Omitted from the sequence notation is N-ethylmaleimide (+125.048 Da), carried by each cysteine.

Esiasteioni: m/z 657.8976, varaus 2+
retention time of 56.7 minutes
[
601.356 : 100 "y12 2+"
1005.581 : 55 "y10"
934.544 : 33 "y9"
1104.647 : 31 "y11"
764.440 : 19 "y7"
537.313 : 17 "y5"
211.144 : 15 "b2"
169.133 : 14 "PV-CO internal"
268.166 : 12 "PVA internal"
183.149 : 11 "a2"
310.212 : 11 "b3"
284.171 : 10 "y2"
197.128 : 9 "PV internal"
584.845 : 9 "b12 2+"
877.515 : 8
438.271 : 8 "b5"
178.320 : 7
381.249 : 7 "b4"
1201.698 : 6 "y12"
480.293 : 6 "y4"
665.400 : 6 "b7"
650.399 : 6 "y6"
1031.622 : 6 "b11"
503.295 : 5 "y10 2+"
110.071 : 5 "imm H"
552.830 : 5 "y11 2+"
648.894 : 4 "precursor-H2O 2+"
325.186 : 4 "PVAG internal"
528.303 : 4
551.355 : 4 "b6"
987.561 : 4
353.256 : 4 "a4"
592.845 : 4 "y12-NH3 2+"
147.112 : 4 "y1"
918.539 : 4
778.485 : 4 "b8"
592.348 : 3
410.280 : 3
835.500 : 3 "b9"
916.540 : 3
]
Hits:
1) IPVAGINIGPVHK (99%)
Modifications: none
Theoretical neutral mass: 1313.7820 Da
Cleavages seen: 11 of 12
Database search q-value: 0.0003
Precursor neutral mass: 1313.781 Da
Stretches of unproven order: P10-V11

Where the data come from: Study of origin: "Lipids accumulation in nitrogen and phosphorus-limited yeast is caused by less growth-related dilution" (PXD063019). The study covers Yarrowia lipolytica and Rhodotorula toruloides. Conditions of this sample: strain: IFO0880; material: cells; method: label-free data-dependent acquisition, Orbitrap Fusion Lumos. Proteins were digested with trypsin. Precursor fragmentation: HCD.